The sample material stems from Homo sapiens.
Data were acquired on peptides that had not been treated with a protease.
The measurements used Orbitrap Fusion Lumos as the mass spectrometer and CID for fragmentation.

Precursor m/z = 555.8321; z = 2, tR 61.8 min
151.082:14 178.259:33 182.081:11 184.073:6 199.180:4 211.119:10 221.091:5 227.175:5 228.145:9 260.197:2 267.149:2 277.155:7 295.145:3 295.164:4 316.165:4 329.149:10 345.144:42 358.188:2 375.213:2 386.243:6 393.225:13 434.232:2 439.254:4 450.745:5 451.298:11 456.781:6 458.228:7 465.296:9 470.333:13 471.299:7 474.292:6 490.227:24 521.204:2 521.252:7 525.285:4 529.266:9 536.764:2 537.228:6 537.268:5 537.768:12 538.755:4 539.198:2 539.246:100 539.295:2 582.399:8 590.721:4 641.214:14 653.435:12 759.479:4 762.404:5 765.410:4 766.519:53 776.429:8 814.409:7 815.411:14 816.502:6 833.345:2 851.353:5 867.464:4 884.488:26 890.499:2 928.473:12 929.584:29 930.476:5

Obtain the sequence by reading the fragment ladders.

Precursor record: m/z 555.8321 | charge 2+ | neutral mass 1109.650 Da.

We read the y series from the C-terminus, starting from water plus a proton (19.018):
y1 182.081: +163.063 = Y
y2 345.144: +163.063 = Y
y3 458.228: +113.084 = L/I
y4 529.266: +71.038 = A
y ion 884.488: +355.222 = a gap of unknown composition
Subtracting the last y ion from MH+: 226.17 = perhaps L/I + L/I

b series, read from the N-terminus, beginning at a proton (1.007):
b2 227.175: +226.168 = perhaps L/I + L/I
b ion 582.399: +355.224 = a gap of unknown composition
b ion 653.435: +71.036 = A
b ion 766.519: +113.084 = L/I
b ion 929.584: +163.065 = Y
Gap from the last b ion to MH+ - H2O: 163.06 = Y

These steps get as far as (226.168 Da)(355.224 Da)ALYY, leaving the gaps open. Mass does not tell L from I, so L stands for either.

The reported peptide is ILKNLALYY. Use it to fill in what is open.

226.168 Da is IL, whose residues add up to 226.168.
355.224 Da is KNL, whose residues add up to 355.222.
The peptide's calculated mass is 1109.648 Da.

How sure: 0.99
Annotation: 182.081 [y1]; 345.144 [y2]; 458.228 [y3]; 529.266 [y4]; 884.488 [y7]; 227.175 [b2]; 582.399 [b5]; 653.435 [b6]; 766.519 [b7]; 929.584 [b8]; 465.296 [b8^2]; 867.464 [y7-NH3]; 434.232 [y7-NH3^2]; 456.781 [b8-NH3^2]; 199.180 [a2]